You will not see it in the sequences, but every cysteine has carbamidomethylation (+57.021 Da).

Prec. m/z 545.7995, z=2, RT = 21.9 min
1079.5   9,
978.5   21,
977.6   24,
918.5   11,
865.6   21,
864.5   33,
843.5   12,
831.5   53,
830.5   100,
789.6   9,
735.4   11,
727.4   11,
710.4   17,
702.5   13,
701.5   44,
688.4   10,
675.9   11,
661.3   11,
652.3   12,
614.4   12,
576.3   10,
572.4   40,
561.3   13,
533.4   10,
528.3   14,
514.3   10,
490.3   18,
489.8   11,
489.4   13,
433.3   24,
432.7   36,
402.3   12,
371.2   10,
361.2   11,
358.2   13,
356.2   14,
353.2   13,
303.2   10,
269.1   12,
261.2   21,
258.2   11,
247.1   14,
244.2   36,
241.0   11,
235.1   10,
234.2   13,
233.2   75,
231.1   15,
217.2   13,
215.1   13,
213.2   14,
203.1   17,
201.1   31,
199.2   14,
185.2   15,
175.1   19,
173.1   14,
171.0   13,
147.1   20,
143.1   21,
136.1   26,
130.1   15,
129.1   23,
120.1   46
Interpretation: LFEEGLVQR
Reliability: 0.99
Close rivals: -
Modified residues: none
Chemical formula: C49H79N13O15
Share of listed intensity explained: 38%
Bonds covered: 8 of 8
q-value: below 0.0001
Protein match: HTH marR-type domain-containing protein (Nmar_1797, A9A3Z3)
Species: Nitrosopumilus maritimus
Order not fixed by the main ion series: none
Fragment annotation: 120.1 immonium F | 175.1 y1 | 233.2 a2 | 261.2 b2 | 303.2 y2 | 402.3 y3 | 489.4 y8++ | 572.4 y5 | 576.3 b5 | 701.5 y6 | 702.5 y6 isotope | 830.5 y7 | 831.5 y7 isotope | 977.6 y8

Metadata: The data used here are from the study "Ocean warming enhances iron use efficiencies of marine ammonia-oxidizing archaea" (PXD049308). Sampled organism(s): Nitrosopumilus maritimus SCM1. Enzymatic digestion was performed using trypsin. The mass spectrometer was Orbitrap Fusion. Low-resolution MS/MS; allow 0.5 m/z on fragment masses.